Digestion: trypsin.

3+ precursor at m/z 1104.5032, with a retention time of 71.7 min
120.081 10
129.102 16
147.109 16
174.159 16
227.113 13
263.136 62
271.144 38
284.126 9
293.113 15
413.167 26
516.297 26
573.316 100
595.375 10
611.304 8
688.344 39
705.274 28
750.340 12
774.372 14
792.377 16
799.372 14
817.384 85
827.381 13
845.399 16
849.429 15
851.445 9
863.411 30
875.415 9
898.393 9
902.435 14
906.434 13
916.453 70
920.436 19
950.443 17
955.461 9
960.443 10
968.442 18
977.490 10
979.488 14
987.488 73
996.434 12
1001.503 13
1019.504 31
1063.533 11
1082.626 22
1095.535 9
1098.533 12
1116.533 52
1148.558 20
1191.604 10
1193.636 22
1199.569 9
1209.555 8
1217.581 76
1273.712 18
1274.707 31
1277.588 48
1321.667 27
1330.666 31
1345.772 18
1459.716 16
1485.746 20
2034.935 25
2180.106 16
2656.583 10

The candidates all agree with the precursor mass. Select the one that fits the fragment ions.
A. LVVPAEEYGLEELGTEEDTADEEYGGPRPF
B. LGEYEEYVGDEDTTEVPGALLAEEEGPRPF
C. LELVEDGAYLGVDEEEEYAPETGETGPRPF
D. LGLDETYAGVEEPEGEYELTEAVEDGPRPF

LGLDETYAGVEEPEGEYELTEAVEDGPRPF (D).

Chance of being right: 99%
Fragment annotation: [(263.136, "y2"), (516.297, "y4"), (573.316, "y5"), (688.344, "y6"), (817.384, "y7"), (916.453, "y8"), (987.488, "y9"), (1116.533, "y10"), (1217.581, "y11"), (1330.666, "y12"), (1459.716, "y13"), (2034.935, "y18"), (792.377, "b7"), (863.411, "b8"), (920.436, "b9"), (1019.504, "b10"), (1148.558, "b11"), (1277.588, "b12"), (799.372, "y7-18"), (1098.533, "y10-18"), (1199.569, "y11-18"), (960.443, "y17-18^2"), (611.304, "b6-18"), (774.372, "b7-18"), (845.399, "b8-18"), (902.435, "b9-18"), (1001.503, "b10-18"), (284.126, "PEG internal"), (293.113, "EY internal"), (413.167, "EPEG internal"), (705.274, "PEGEYE internal"), (120.081, "immonium F")]